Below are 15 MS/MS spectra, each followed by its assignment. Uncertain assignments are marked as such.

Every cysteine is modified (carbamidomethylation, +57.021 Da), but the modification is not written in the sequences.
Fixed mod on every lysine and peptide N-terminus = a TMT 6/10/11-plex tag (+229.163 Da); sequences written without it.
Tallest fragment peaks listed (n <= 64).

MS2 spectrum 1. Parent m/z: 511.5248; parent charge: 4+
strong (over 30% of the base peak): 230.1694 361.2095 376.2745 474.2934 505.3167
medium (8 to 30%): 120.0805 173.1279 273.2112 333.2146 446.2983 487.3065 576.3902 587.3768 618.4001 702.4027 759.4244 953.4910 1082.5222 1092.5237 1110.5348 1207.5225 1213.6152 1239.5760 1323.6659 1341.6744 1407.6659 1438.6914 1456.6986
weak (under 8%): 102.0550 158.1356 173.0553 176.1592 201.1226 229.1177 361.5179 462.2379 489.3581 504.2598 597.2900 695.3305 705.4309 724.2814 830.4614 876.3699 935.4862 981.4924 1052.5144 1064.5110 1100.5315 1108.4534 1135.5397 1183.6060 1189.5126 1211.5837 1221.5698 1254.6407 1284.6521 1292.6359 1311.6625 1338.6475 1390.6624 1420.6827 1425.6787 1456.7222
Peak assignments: y1 +K (376.2745), y2 +E (505.3167), y3 +L (618.4001), y4 +S (705.4309), y7 +E(ca)EV (1100.5315), y8 +L (1213.6152), y9 +A (1284.6521), y10 +G (1341.6744), y11 +D (1456.6986), b1 +M (361.2095), b2 +I (474.2934), b3 +I (587.3768), b4 +D (702.4027), b5 +G (759.4244), b6 +A (830.4614), b8 +LE(ca) (1110.5348), b9 +E (1239.5760), b10 +V (1338.6475), b11 +S (1425.6787), y2-H2O (487.3065), y7-H2O (1082.5222), y10-H2O (1323.6659), y11-H2O (1438.6914), b8-H2O (1092.5237), b9-H2O (1221.5698), b11-H2O (1407.6659), a1 (333.2146), a2 (446.2983), a9 (1211.5837), internal-DG (173.0553), internal-SL-CO (173.1279), internal-SL (201.1226), internal-ID (229.1177), imm(E) (102.0550), cleaved tag (230.1694)
Proposed sequence: MIIDGALEEVSLEK plus a calcium ion in place of two protons (+37.947 Da), site not determined
Posterior probability: 90%
Other possibilities: none in contention
Taxon: Nematostella vectensis; Precursor neutral mass: 2042.070 Da

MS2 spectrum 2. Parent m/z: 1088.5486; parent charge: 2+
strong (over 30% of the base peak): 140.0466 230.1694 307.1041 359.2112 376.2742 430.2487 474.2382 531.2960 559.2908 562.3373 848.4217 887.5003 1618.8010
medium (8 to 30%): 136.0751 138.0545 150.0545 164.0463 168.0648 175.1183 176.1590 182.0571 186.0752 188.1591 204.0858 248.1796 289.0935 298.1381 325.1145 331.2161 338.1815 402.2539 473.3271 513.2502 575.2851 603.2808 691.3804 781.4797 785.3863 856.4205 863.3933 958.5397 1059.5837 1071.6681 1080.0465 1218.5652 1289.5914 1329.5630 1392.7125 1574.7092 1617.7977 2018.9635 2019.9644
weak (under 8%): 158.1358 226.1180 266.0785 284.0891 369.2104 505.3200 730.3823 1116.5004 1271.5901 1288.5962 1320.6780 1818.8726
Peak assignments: y1 +K (376.2742), y2 +E (505.3200), y3 +G (562.3373), y4 +E (691.3804), y6 +PV (887.5003), y7 +A (958.5397), y8 +T (1059.5837), b1 +E (359.2112), b2 +A (430.2487), b3 +E (559.2908), b5 +PE (785.3863), b6 +A (856.4205), b8 +ME (1116.5004), b10 +TA (1288.5962), a1 (331.2161), a2 (402.2539), a3 (531.2960), internal-AEP (298.1381), internal-TAPV (369.2104), cleaved tag (230.1694), b10 M+1 (1289.5914)
Proposed sequence: EAEPEAMETAPVEGEK via the M+1 peak
Posterior probability: 99%
Other possibilities: none in contention
Mods: only the fixed ones; Taxon: Nematostella vectensis; Precursor neutral mass: 2175.083 Da (M+1 peak); Stretches of unproven order: P4-E5, M7-E8, P11-V12

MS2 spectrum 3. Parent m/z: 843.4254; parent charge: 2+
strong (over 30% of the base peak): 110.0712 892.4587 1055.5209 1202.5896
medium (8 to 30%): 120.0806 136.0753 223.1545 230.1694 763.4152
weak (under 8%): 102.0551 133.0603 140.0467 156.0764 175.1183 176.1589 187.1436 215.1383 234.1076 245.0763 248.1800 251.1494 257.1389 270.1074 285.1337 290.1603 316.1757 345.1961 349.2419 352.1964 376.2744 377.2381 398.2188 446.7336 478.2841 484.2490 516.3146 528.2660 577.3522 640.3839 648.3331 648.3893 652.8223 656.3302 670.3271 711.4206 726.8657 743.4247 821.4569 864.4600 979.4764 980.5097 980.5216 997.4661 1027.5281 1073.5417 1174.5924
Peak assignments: y1 +N (133.0603), y2 +T (234.1076), y4 +HI (484.2490), b1 +F (377.2381), b2 +T (478.2841), b3 +V (577.3522), b4 +A (648.3893), b5 +D (763.4152), b6 +E (892.4587), b7 +Y (1055.5209), b8 +F (1202.5896), b9²⁺ +H (670.3271), b10²⁺ +I (726.8657), a1 (349.2419), a6 (864.4600), a7 (1027.5281), a8 (1174.5924), internal-IT-CO (187.1436), internal-IT (215.1383), internal-HI-CO (223.1545), internal-DE (245.0763), internal-HI (251.1494), internal-FH-CO (257.1389), internal-FH (285.1337), internal-HIT (352.1964), internal-FHI (398.2188), imm(E) (102.0551), imm(H) (110.0712), imm(F) (120.0806), imm(Y) (136.0753), cleaved tag (230.1694)
Proposed sequence: FTVADEYFHITN
Posterior probability: 99%
Other possibilities: none in contention
Mods: only the fixed ones; Taxon: Nematostella vectensis; Precursor neutral mass: 1684.836 Da; Stretches of unproven order: none

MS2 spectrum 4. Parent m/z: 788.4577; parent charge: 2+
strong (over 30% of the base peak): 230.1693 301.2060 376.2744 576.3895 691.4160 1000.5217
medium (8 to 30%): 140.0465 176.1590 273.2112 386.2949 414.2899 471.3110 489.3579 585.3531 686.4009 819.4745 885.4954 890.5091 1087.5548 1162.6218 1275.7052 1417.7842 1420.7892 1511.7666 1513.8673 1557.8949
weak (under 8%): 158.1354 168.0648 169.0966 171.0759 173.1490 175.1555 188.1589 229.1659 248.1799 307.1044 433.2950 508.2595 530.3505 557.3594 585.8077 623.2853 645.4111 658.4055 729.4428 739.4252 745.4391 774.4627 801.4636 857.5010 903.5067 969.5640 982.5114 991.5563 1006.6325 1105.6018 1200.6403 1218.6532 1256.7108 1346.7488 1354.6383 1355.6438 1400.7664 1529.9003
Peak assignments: y1 +K (376.2744), y2 +L (489.3579), y3 +S (576.3895), y4 +N(deam) (691.4160), y5 +Q (819.4745), y6 +A (890.5091), y7 +T (991.5563), y8 +N (1105.6018), y9 +G (1162.6218), y10 +I (1275.7052), b1 +A (301.2060), b2 +I (414.2899), b3 +G (471.3110), b4 +N (585.3531), b5 +T (686.4009), b7 +AQ (885.4954), b8 +N(deam) (1000.5217), b9 +S (1087.5548), b10 +L (1200.6403), y5-H2O (801.4636), b6-H2O (739.4252), b8-H2O (982.5114), a1 (273.2112), a2 (386.2949), a4 (557.3594), a5 (658.4055), a7 (857.5010), cleaved tag (230.1693)
Proposed sequence: AIGNTAQN(deam)SLK
Posterior probability: 99%
Other possibilities: none in contention
Mods: deamidation on N8; Precursor neutral mass: 1574.901 Da; Stretches of unproven order: none

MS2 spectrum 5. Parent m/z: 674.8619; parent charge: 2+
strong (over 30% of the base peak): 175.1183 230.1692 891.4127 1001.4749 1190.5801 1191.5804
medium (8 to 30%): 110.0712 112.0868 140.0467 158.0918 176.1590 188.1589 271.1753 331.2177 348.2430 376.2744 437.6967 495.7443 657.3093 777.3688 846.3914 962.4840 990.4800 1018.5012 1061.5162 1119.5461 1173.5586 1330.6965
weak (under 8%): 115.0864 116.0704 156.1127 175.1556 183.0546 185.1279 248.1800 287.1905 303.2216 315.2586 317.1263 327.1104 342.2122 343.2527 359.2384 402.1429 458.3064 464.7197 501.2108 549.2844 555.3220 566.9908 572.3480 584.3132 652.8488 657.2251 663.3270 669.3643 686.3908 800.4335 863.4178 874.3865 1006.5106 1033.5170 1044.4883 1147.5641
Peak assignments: y1 +R (175.1183), y3 +AL (359.2384), y4 +V (458.3064), y5 +N (572.3480), y6 +N (686.3908), y7 +N (800.4335), y8 +W(diox) (1018.5012), b1 +T (331.2177), b2 +W(diox) (549.2844), b3 +N (663.3270), b4 +N (777.3688), b5 +N (891.4127), b6 +V (990.4800), b7 +A (1061.5162), y1-NH3 (158.0918), y2-NH3 (271.1753), y3-NH3 (342.2122), y5-NH3 (555.3220), y6-NH3 (669.3643), y8-NH3 (1001.4749), b5-NH3 (874.3865), b7-NH3 (1044.4883), a1 (303.2216), a5 (863.4178), a6 (962.4840), a7 (1033.5170), internal-AL (185.1279), imm(R-NH3) (112.0868), cleaved tag (230.1692)
Proposed sequence: TW(diox)NNNVALR
Posterior probability: 90%
Other possibilities: none in contention
Mods: dioxidation on W2; Precursor neutral mass: 1347.709 Da; Stretches of unproven order: none

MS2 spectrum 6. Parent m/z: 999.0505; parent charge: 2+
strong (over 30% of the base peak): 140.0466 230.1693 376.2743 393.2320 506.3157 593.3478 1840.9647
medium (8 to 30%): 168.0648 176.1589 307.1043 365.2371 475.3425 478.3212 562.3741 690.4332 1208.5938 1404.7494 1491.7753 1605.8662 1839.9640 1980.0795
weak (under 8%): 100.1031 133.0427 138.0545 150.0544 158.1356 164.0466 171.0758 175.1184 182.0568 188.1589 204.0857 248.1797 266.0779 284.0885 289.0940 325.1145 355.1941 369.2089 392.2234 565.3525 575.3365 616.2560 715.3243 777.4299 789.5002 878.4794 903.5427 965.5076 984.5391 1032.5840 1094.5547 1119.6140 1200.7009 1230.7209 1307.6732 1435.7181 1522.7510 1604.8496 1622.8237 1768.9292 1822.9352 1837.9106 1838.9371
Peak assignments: y1 +K (376.2743), y2 +V (475.3425), y3 +S (562.3741), y10 (1491.7753), y11 +L (1604.8496), b1 +Y (393.2320), b2 +L (506.3157), b9 (1435.7181), b10 +S (1522.7510), a1 (365.2371), a2 (478.3212), cleaved tag (230.1693)
Proposed sequence: YLASSSKDSSVK, carrying a potassium ion in place of a proton (+37.956 Da) at an undetermined site
Posterior probability: 20%
Other possibilities: YLSASSKDSSVK, carrying a potassium ion in place of a proton (+37.956 Da) at an undetermined site, probability 20%
Two adjacent residues could be the other way round.
Precursor neutral mass: 1996.086 Da

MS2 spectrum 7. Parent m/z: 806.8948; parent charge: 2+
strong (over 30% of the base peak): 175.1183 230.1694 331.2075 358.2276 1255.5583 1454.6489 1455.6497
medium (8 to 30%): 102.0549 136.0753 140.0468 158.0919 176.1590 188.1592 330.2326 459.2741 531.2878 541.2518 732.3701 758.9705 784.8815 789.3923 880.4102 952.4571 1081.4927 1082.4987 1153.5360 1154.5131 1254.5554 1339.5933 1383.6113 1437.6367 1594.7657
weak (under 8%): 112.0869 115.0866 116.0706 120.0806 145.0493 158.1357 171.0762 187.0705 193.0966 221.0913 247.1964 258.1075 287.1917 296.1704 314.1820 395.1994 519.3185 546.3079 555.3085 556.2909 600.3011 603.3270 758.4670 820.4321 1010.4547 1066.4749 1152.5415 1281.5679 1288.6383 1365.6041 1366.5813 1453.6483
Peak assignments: y1 +R (175.1183), y3 +GV (331.2075), y5 +AE (531.2878), y8 +GYE (880.4102), y10 +GE (1066.4749), y12 +TS (1254.5554), b1 +Q (358.2276), b2 +T (459.2741), b3 +S (546.3079), b4 +G (603.3270), b5 +E (732.3701), b6 +G (789.3923), b7 +Y (952.4571), b8 +E (1081.4927), b9 +A (1152.5415), b10 +E (1281.5679), y1-NH3 (158.0919), y3-NH3 (314.1820), a1 (330.2326), internal-AEG (258.1075), imm(E) (102.0549), imm(R-NH3) (112.0869), imm(Y) (136.0753), cleaved tag (230.1694), b8 M+1 (1082.4987), b9 M+1 (1153.5360), y12 M+1 (1255.5583)
Proposed sequence: QTSGEGYEAEGVR via the M+1 peak
Posterior probability: 99%
Other possibilities: none in contention
Mods: only the fixed ones; Taxon: Nematostella vectensis; Precursor neutral mass: 1611.775 Da (M+1 peak); Stretches of unproven order: G11-V12

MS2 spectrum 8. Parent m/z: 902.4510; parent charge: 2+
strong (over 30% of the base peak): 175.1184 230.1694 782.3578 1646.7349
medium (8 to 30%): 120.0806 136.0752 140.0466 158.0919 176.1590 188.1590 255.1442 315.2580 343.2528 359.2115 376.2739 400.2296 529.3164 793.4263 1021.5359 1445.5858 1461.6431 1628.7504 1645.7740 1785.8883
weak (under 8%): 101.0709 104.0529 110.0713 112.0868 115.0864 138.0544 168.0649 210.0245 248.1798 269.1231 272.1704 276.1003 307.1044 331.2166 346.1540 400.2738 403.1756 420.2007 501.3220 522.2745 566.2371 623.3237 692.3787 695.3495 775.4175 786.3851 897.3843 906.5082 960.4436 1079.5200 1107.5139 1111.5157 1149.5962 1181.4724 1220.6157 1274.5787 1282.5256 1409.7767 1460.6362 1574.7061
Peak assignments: y1 +R (175.1184), y4 +GGM (420.2007), y7 +QAY (782.3578), y8 +D (897.3843), y10 +TI (1111.5157), y11 +Y (1274.5787), y13 +GE (1460.6362), b1 +L (343.2528), b2 +G (400.2738), b3 +E (529.3164), b4 +Y (692.3787), b5 +T (793.4263), b6 +I (906.5082), b7 +D (1021.5359), b8 +Q (1149.5962), y1-NH3 (158.0919), y3-NH3 (346.1540), y4-NH3 (403.1756), y5-NH3 (566.2371), b5-H2O (775.4175), a1 (315.2580), a3 (501.3220), imm(Q) (101.0709), imm(M) (104.0529), imm(R-NH3) (112.0868), imm(Y) (136.0752), cleaved tag (230.1694), y13 M+1 (1461.6431)
Proposed sequence: LGEYTIDQAYGGMR via the M+1 peak
Posterior probability: 99%
Other possibilities: none in contention
Mods: only the fixed ones; Taxon: Nematostella vectensis; Precursor neutral mass: 1802.887 Da (M+1 peak); Stretches of unproven order: A9-Y10, G11-M13

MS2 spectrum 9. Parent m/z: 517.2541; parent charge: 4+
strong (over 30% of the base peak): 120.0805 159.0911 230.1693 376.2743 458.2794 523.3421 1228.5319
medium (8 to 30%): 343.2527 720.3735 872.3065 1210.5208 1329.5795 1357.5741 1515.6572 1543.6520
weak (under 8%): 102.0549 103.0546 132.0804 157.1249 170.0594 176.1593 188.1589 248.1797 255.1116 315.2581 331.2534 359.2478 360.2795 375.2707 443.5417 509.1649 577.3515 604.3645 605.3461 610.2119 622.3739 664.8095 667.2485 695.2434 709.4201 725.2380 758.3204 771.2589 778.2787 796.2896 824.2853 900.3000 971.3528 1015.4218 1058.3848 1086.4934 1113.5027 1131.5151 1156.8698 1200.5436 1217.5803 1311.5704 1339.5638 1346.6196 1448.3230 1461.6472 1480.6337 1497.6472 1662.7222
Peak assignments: y1 +K (376.2743), y2 +F (523.3421), y3 +W (709.4201), y8 (1346.6196), y9 +D (1461.6472), b1 +L (343.2527), b2 +D (458.2794), b3 +F (605.3461), b4 +D (720.3735), b6 +E(ca)Q (1015.4218), b8 +VN (1228.5319), b9 +E (1357.5741), b10 +W (1543.6520), y1-NH3 (359.2478), y8-H2O²⁺ (664.8095), b8-H2O (1210.5208), b9-H2O (1339.5638), a1 (315.2581), a3 (577.3515), a8 (1200.5436), a9 (1329.5795), a10 (1515.6572), internal-E(ca)QVN (509.1649), imm(E) (102.0549), imm(F) (120.0805), imm(W) (159.0911), cleaved tag (230.1693)
Proposed sequence: LDFDEQVNEWFK, carrying a calcium ion in place of two protons (+37.947 Da) at an undetermined site
Posterior probability: 90%
Other possibilities: none in contention
Taxon: Nematostella vectensis; Precursor neutral mass: 2064.987 Da

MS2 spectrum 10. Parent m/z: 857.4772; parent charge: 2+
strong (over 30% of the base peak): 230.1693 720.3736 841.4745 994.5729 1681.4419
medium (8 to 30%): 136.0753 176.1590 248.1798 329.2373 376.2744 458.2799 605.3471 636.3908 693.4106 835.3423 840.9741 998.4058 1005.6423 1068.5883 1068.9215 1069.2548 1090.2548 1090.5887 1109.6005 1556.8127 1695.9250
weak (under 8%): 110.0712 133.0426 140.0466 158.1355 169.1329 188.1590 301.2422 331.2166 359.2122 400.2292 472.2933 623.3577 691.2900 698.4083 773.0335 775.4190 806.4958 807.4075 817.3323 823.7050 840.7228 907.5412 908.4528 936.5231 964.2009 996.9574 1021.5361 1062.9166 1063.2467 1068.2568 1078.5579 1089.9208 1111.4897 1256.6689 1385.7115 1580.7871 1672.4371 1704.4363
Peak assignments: y1 +K (376.2744), y3 +PY (636.3908), y4 +G (693.4106), y5 +I (806.4958), y6 +T (907.5412), y7 +S (994.5729), y8 +N(deam) (1109.6005), y9 +F (1256.6689), y10 +E (1385.7115), b1 +V (329.2373), b2 +E (458.2799), b3 +F (605.3471), b4 +N(deam) (720.3736), b5 +S (807.4075), b6 +T (908.4528), b7 +I (1021.5361), b8 +G (1078.5579), a1 (301.2422), imm(Y) (136.0753), cleaved tag (230.1693)
Proposed sequence: VEFN(deam)STIGPYK
Posterior probability: 99%
Other possibilities: none in contention
Mods: deamidation on N4; Taxon: Nematostella vectensis; Precursor neutral mass: 1712.940 Da; Stretches of unproven order: P9-Y10

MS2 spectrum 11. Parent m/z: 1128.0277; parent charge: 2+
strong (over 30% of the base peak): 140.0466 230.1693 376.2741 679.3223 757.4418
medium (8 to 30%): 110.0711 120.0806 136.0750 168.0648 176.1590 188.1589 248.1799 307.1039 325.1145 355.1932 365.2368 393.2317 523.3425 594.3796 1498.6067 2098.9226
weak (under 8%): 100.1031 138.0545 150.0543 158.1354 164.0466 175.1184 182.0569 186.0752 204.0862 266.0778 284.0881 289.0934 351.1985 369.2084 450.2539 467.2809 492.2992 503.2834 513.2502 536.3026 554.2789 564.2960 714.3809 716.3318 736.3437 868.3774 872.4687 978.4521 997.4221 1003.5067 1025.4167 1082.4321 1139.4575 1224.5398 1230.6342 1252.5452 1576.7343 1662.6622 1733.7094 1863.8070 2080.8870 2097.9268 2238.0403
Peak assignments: y1 +K (376.2741), y2 +F (523.3425), y3 +A (594.3796), y4 +Y (757.4418), y5 +D (872.4687), y6 +M (1003.5067), y9 +GGL (1230.6342), y12 +GCE (1576.7343), b1 +Y (393.2317), b2 +G (450.2539), b3 +N (564.2960), b4 +N(deam) (679.3223), b5 +G (736.3437), b7 +CE (1025.4167), b8 +G (1082.4321), b9 +G (1139.4575), b10 +L (1252.5452), b12 +MD (1498.6067), a1 (365.2368), a3 (536.3026), a7 (997.4221), a10 (1224.5398), imm(F) (120.0806), imm(Y) (136.0750), cleaved tag (230.1693)
Proposed sequence: YGNN(deam)GCEGGLMDYAFK
Posterior probability: 99%
Other possibilities: none in contention
Mods: deamidation on N4; Taxon: Nematostella vectensis; Precursor neutral mass: 2254.041 Da; Stretches of unproven order: C6-E7

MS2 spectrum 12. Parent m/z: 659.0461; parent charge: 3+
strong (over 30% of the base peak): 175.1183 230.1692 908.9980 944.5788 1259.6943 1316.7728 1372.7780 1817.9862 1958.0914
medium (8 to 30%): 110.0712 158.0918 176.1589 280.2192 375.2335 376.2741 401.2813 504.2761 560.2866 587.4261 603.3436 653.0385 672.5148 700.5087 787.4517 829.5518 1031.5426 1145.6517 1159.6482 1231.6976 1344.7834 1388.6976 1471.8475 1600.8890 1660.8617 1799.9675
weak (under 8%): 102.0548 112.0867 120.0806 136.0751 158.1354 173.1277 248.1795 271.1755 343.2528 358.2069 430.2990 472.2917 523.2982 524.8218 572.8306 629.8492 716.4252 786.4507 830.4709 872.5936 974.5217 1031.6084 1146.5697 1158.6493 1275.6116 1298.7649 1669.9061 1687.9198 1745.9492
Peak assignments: y1 +R (175.1183), y3 +SL (375.2335), y4 +E (504.2761), y5 +V (603.3436), y6 +L (716.4252), y7 +N (830.4709), y9 +SN (1031.5426), y10 +D (1146.5697), y11 +E (1275.6116), y12 +L (1388.6976), b1 +K (587.4261), b2 +L (700.5087), b3 +E (829.5518), b4 +D (944.5788), b5 +S (1031.6084), b6 +N (1145.6517), b7 +N (1259.6943), b8 +L (1372.7780), b9 +V (1471.8475), b10 +E (1600.8890), b11 +S (1687.9198), y1-NH3 (158.0918), y2-NH3 (271.1755), y3-NH3 (358.2069), b11-H2O (1669.9061), a2 (672.5148), a7 (1231.6976), a8 (1344.7834), precursor-H2O³⁺ (653.0385), imm(E) (102.0548), imm(R-NH3) (112.0867), cleaved tag (230.1692)
Proposed sequence: KLEDSNNLVESLR
Posterior probability: 99%
Other possibilities: none in contention
Mods: only the fixed ones; Taxon: Nematostella vectensis; Precursor neutral mass: 1974.116 Da; Stretches of unproven order: none

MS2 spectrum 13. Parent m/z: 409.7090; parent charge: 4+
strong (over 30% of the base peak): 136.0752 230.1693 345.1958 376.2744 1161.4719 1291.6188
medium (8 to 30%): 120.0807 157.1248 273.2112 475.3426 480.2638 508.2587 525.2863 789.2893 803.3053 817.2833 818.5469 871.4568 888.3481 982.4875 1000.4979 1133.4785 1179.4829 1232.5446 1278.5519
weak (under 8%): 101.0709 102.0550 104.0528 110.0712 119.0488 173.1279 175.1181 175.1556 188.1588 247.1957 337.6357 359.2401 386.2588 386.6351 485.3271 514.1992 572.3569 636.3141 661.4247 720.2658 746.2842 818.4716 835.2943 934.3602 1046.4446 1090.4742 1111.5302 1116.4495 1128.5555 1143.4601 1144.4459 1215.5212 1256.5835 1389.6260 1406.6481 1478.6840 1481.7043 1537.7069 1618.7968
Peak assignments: y1 +K (376.2744), y2 +V (475.3426), y6 (1000.4979), y7 +Q (1128.5555), y8 +Y (1291.6188), b1 +D (345.1958), b2 +Y (508.2587), b3 +Q (636.3141), b4 +E(ca) (803.3053), b7 +LMN (1161.4719), y3-NH3 (572.3569), y6-H2O (982.4875), y7-NH3 (1111.5302), b7-H2O (1143.4601), b7-NH3 (1144.4459), a2 (480.2638), a7 (1133.4785), imm(Q) (101.0709), imm(M) (104.0528), imm(Y) (136.0752), cleaved tag (230.1693)
Proposed sequence: DYQELMNVK and a calcium ion in place of two protons (+37.947 Da), position not fixed by the fragments
Posterior probability: 90%
Other possibilities: none in contention
Taxon: Homo sapiens; Precursor neutral mass: 1634.807 Da

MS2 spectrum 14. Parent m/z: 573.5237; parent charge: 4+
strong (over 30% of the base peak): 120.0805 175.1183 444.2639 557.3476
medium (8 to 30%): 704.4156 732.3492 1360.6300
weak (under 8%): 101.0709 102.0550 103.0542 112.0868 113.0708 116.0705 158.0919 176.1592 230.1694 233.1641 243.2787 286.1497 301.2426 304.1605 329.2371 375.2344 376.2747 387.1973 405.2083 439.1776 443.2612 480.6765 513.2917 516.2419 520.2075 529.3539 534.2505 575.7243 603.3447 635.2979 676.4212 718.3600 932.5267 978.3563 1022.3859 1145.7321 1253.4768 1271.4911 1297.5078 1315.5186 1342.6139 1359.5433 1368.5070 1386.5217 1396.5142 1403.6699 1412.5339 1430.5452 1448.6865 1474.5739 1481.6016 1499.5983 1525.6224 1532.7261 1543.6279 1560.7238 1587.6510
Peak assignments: y1 +R (175.1183), y2 +E (304.1605), y3 +T (405.2083), y4 +E (534.2505), y5 +T (635.2979), y6 +P (732.3492), y11 (1359.5433), y12 +D (1474.5739), y13 +L (1587.6510), b1 +V (329.2371), b2 +D (444.2639), b3 +I (557.3476), b4 +F (704.4156), b6 +LD (932.5267), b9 +FE(ca)N (1360.6300), y1-NH3 (158.0919), y2-H2O (286.1497), y3-H2O (387.1973), y4-H2O (516.2419), b9-H2O (1342.6139), a1 (301.2426), a3 (529.3539), a4 (676.4212), imm(Q) (101.0709), imm(E) (102.0550), imm(R-NH3) (112.0868), imm(F) (120.0805), cleaved tag (230.1694)
Proposed sequence: VDIFLDFENAQPTETER + a calcium ion in place of two protons (+37.947 Da) (site open)
Posterior probability: 90%
Other possibilities: none in contention
Taxon: Nematostella vectensis; Precursor neutral mass: 2290.066 Da

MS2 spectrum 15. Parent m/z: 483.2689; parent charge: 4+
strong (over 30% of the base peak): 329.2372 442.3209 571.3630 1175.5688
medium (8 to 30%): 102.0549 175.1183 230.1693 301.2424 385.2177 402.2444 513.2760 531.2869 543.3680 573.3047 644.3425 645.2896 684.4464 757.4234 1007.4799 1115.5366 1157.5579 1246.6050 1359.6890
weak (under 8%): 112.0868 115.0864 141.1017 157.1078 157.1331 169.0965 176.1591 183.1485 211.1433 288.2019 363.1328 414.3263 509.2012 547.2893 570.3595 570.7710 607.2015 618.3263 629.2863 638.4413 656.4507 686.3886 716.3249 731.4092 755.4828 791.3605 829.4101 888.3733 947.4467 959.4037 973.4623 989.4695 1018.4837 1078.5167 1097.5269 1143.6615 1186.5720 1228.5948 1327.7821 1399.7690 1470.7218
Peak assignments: y1 +R (175.1183), y2 +I (288.2019), y3 +N (402.2444), y4 +E (531.2869), y8 (1007.4799), y9 +A (1078.5167), y10 +P (1175.5688), y11 +A (1246.6050), y12 +I (1359.6890), b1 +V (329.2372), b2 +I (442.3209), b3 +E (571.3630), b4 +I (684.4464), b5 +A (755.4828), b11 (1399.7690), y1-H2O (157.1078), y3-NH3 (385.2177), y4-H2O (513.2760), y8-H2O (989.4695), y10-H2O (1157.5579), y11-H2O (1228.5948), y13-H2O (1470.7218), a1 (301.2424), a2 (414.3263), a3 (543.3680), a4 (656.4507), internal-AP-CO (141.1017), internal-AP (169.0965), internal-PL-CO (183.1485), internal-PL (211.1433), internal-PAPLLD(ca) (645.2896), imm(E) (102.0549), imm(R-NH3) (112.0868), cleaved tag (230.1693)
Proposed sequence: VIEIAPAPLLDENIR + a calcium ion in place of two protons (+37.947 Da) (site open)
Posterior probability: 90%
Other possibilities: none in contention
Taxon: Nematostella vectensis; Precursor neutral mass: 1929.046 Da

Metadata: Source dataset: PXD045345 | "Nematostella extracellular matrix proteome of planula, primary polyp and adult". Source species: Nematostella vectensis. Protein cleavage by trypsin. Recorded on Q Exactive.